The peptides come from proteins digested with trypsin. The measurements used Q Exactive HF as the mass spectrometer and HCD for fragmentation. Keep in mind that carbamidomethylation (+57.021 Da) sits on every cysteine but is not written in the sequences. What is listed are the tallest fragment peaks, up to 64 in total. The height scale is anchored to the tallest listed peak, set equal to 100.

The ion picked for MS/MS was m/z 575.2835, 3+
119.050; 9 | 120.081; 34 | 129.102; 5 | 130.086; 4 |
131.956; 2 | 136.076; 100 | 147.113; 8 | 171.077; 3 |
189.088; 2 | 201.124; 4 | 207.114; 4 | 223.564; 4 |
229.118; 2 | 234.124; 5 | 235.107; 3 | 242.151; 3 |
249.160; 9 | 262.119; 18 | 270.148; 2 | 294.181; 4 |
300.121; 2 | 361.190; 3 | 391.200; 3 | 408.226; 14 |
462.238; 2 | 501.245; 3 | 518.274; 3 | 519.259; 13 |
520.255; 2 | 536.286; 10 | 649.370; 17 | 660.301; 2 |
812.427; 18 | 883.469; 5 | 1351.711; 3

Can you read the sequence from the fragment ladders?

With m/z 575.2835 and charge 3+, the precursor has a neutral mass of 1722.829 Da.

y series, C-terminal residue first, counted from water plus a proton (19.018):
y1 147.113: +128.095 = K
y2 294.181: +147.068 = F
y3 408.226: +114.045 = N
y4 536.286: +128.060 = Q
y5 649.370: +113.084 = L/I
y6 812.427: +163.057 = Y
y7 883.469: +71.042 = A
Whole peptide (MH+) minus the last y ion: 840.37 = a stretch that the mass alone does not identify

b series read N-terminus first; origin at a proton (1.007):
b2 262.119: +261.112 = a mass that would fit F + N
b3 361.190: +99.071 = V
b4 462.238: +101.048 = T

From b 462.238, y 883.469 and the neutral mass: 379.14 = a stretch that the mass alone does not identify

What the steps support is <gap 261.112>VT<gap 379.14>AYLQNFK; they leave the rest open. I and L are not distinguished.

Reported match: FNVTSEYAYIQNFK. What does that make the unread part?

261.112 Da is FN, whose residues add up to 261.111.
379.14 Da is SEY, whose residues add up to 379.138.
The peptide's calculated mass is 1722.825 Da.

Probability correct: 99%
Peak labels:
120.081 → imm. F
129.102 → y1-H2O+
130.086 → y1-NH3+
136.076 → imm. Y
147.113 → y1+
171.077 → int. TS-H2O
189.088 → int. TS
201.124 → int. VT
207.114 → int. YA-CO
234.124 → a2+
235.107 → int. YA
242.151 → int. IQ
262.119 → b2+
294.181 → y2+
361.190 → b3+
391.200 → y3-NH3+
408.226 → y3+
462.238 → b4+
518.274 → y4-H2O+
519.259 → y4-NH3+
536.286 → y4+
649.370 → y5+
660.301 → b6-H2O+
812.427 → y6+
883.469 → y7+